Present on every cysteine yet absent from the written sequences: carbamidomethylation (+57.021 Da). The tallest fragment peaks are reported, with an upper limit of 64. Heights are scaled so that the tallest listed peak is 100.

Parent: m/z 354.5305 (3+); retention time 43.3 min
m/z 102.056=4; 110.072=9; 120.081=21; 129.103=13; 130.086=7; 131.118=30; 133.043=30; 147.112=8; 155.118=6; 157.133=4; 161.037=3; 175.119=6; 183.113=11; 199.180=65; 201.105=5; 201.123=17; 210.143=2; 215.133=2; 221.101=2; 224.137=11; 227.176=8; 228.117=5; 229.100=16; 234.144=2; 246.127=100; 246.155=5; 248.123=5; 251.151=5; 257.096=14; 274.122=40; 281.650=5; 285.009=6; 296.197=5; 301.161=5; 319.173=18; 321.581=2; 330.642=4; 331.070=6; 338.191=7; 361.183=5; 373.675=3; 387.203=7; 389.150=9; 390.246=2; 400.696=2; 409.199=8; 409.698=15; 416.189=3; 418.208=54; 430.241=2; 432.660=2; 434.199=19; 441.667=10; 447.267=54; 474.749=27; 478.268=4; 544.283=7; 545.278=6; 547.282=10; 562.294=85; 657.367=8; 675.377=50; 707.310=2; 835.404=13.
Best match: LLCLDGSRK
Posterior probability: 99%
Modified residues: only the fixed ones
Theoretical neutral mass: 1060.5699 Da
Precursor mass error: -0.2 ppm
Backbone bonds with an ion: 7 of 8
Residues the ladder does not order: S7-R8
Fragment matches: 147.112 y1 | 390.246 y3 | 447.267 y4 | 224.137 y4++ | 562.294 y5 | 281.650 y5++ | 675.377 y6 | 338.191 y6++ | 835.404 y7 | 418.208 y7++ | 474.749 y8++ | 227.176 b2 | 387.203 b3 | 129.103 y1-H2O | 130.086 y1-NH3 | 430.241 y4-NH3 | 215.133 y4-H2O++ | 544.283 y5-H2O | 657.367 y6-H2O | 409.199 y7-H2O++ | 409.698 y7-NH3++ | 199.180 a2 | 246.127 int(LC-CO) | 274.122 int(LC) | 301.161 int(GSR) | 389.150 int(CLD) | 416.189 int(DGSR) | 133.043 imm. C(cam)

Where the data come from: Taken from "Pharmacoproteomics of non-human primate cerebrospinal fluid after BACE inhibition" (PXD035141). Material from Macaca mulatta was analysed. Experimental condition: material: cerebrospinal fluid. The digest was prepared with trypsin. Spectra were recorded on Q Exactive using HCD fragmentation.